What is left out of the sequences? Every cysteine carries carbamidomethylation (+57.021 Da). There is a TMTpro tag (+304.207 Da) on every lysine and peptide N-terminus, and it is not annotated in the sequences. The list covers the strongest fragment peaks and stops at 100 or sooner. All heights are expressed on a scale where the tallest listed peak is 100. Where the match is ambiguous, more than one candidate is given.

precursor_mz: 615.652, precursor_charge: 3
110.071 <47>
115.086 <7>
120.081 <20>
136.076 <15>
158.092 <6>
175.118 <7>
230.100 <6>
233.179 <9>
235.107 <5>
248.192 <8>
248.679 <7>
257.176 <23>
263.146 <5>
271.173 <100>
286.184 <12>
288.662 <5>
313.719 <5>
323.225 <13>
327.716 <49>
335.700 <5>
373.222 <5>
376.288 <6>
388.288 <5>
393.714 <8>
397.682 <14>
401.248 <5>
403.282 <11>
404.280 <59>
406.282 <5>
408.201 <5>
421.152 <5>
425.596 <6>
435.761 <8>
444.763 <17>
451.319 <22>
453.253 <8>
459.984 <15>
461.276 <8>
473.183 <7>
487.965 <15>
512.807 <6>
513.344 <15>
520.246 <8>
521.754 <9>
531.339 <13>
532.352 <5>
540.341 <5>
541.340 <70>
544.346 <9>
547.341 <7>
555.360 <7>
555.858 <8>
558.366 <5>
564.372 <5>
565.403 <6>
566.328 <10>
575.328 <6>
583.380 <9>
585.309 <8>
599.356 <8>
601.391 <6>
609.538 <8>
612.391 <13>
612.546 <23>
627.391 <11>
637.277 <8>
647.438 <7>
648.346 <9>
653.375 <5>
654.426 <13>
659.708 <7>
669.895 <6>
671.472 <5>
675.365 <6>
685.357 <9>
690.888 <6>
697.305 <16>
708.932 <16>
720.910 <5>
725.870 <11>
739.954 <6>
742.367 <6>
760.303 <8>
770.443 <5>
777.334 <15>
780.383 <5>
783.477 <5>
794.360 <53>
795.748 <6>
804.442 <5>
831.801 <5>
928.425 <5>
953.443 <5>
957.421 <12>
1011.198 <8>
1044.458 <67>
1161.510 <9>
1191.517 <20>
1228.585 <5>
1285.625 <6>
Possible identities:
1) VHLFSYPCSQFR 99%
Calculated mass: 1843.9364 Da
Intensity explained: 53%
Bond coverage: 8 of 11
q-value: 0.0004
Species: Homo sapiens
Observed mass: 1843.934 Da
Residues the ladder does not order: C8-F11
Identified fragments:
175.118  y1
697.305  y5
794.360  y6
397.682  y6^2+
957.421  y7
1044.458  y8
1191.517  y9
404.280  b1
541.340  b2
271.173  b2^2+
654.426  b3
327.716  b3^2+
401.248  b4^2+
444.763  b5^2+
158.092  y1-NH3
520.246  y4-NH3
777.334  y6-NH3
783.477  b4-H2O
435.761  b5-H2O^2+
376.288  a1
513.344  a2
235.107  int. FS
421.152  int. YPC
110.071  imm. H
120.081  imm. F
136.076  imm. Y

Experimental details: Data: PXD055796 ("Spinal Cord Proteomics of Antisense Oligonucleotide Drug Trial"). Sample organism: Homo sapiens. Protease used: trypsin. MS instrument: Orbitrap Astral | fragmentation: HCD.